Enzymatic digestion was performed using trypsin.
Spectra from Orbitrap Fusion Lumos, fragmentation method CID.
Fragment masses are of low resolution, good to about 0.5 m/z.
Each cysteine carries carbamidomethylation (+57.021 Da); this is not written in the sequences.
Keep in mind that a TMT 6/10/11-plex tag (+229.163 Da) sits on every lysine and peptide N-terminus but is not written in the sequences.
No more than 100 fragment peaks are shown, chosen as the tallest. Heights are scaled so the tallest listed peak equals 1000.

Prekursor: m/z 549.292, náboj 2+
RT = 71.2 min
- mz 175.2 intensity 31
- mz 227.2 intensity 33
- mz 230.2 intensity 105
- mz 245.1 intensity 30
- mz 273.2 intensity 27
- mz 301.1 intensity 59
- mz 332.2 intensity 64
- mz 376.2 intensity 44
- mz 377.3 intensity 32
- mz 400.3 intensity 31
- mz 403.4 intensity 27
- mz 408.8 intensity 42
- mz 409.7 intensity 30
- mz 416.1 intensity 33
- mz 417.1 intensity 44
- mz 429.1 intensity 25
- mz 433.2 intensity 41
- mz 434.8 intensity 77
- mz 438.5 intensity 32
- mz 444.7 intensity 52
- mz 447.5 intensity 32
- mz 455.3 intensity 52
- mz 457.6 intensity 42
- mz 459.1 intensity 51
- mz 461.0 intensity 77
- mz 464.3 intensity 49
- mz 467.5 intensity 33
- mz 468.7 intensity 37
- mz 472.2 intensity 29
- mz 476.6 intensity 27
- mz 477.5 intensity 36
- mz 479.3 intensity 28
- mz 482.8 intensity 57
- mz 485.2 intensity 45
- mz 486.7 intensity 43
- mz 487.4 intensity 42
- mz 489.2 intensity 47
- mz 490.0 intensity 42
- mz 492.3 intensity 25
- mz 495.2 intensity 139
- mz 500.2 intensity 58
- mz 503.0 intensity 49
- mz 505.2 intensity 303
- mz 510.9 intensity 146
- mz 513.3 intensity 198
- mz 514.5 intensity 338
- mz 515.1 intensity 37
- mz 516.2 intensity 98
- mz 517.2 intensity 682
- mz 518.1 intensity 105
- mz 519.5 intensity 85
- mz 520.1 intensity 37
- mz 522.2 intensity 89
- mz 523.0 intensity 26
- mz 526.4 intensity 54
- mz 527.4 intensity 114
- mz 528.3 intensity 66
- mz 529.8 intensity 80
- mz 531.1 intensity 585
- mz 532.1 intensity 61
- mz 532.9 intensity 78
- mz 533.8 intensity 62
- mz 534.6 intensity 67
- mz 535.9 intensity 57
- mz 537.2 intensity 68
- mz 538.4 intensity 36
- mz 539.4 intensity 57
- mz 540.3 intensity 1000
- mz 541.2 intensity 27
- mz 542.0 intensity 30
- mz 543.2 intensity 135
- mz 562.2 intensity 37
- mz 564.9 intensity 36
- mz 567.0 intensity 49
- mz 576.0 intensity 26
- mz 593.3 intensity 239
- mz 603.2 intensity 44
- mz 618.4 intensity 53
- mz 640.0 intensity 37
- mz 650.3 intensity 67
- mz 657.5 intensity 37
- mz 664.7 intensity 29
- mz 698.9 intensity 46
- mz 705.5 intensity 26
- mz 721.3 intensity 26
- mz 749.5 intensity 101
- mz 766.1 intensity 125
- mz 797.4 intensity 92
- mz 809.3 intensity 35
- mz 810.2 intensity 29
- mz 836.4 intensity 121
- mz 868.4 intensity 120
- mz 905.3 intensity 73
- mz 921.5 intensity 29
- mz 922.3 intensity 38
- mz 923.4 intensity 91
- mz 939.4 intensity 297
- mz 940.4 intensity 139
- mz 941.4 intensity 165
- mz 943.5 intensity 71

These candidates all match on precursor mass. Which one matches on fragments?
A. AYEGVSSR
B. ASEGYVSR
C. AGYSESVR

A, which is AYEGVSSR. Matched b and y ion counts: 10 for A, 6 for B and 5 for C.

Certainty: 0.99
Ion assignments: 175.2 is y1 | 245.1 is y2-NH3 | 273.2 is a1 | 301.1 is b1 | 464.3 is b2 | 505.2 is y5 | 540.3 is precursor-H2O^2+ | 593.3 is b3 | 650.3 is b4 | 749.5 is b5 | 797.4 is y7 | 836.4 is b6 | 923.4 is b7